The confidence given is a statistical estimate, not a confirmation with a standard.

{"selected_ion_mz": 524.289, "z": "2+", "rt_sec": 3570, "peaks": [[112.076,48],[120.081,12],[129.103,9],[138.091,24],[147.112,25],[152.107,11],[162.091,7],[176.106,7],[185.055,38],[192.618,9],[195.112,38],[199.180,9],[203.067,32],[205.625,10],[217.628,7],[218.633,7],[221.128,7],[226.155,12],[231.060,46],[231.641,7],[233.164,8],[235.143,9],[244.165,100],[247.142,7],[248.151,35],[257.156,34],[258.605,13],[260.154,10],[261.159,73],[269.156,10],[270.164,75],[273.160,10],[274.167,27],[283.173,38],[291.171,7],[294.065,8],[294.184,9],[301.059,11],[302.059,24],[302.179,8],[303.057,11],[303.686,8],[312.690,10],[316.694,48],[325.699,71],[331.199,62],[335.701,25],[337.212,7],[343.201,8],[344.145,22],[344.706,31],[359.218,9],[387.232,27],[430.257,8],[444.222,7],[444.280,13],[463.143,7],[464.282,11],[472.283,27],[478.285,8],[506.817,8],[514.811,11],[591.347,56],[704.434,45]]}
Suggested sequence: DDLLFLSPK (99%)
Formula: C49H78N10O15
Bonds covered: 7 of 8
Observed mass: 1046.563 Da
Residues whose order the peaks leave open: none
Identified fragments:
120.081,immonium F
129.103,y1-H2O+
147.112,y1+
203.067,a2+
226.155,y2-H2O+
231.060,b2+
244.165,y2+
331.199,y3+
344.145,b3+
444.280,y4+
591.347,y5+
704.434,y6+

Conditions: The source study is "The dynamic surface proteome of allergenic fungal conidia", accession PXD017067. Digestion protease: trypsin. The spectra were recorded on Q Exactive.